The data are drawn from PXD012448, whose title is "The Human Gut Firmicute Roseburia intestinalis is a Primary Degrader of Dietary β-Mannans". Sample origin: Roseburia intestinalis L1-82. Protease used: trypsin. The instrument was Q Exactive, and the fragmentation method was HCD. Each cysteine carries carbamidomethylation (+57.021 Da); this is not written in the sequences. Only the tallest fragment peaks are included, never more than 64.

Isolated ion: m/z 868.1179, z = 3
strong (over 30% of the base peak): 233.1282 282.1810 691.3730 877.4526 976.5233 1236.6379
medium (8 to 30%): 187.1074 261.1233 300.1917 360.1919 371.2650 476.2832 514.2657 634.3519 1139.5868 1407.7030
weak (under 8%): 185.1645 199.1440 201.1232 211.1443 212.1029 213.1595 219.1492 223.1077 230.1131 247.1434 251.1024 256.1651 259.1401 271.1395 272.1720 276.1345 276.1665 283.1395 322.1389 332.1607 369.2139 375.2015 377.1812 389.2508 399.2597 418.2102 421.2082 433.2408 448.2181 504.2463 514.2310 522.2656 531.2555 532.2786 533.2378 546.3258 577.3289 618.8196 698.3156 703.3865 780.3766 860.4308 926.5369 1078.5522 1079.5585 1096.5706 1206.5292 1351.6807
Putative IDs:
1) VSLVSYATQFVGNPYVWGGTSLTR, very strong, 99%
Calculated monoisotopic mass: 2601.3227 Da
Error: +3.5 ppm
Bonds covered: 15 of 23
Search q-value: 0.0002
Precursor neutral mass: 2601.332 Da
Order taken from the database: V1-S2, S5-F10, G12-N13, T23-R24
Fragment ions: 185.1645 [LV-28 internal], 187.1074 [b2], 201.1232 [SL internal], 212.1029 [NP internal], 213.1595 [LV internal], 219.1492 [FV-28 internal], 223.1077 [SY-28 internal], 230.1131 [TQ internal], 233.1282 [PY-28 internal], 247.1434 [FV internal], 251.1024 [SY internal], 259.1401 [y2-17], 261.1233 [PY internal], 271.1395 [VGN internal], 276.1345 [QF internal], 276.1665 [y2], 282.1810 [b3-18], 300.1917 [b3], 322.1389 [SYA internal], 360.1919 [PYV internal], 371.2650 [a4], 375.2015 [QFV internal], 377.1812 [TQF internal], 389.2508 [y3], 399.2597 [b4], 418.2102 [FVGN internal], 421.2082 [VSYA internal], 448.2181 [ATQF internal], 476.2832 [y4], 577.3289 [y5], 618.8196 [y11(2+)], 634.3519 [y6], 691.3730 [y7], 860.4308 [y8-17], 877.4526 [y8], 976.5233 [y9], 1078.5522 [b10-18], 1096.5706 [b10], 1139.5868 [y10], 1236.6379 [y11], 1407.7030 [y13]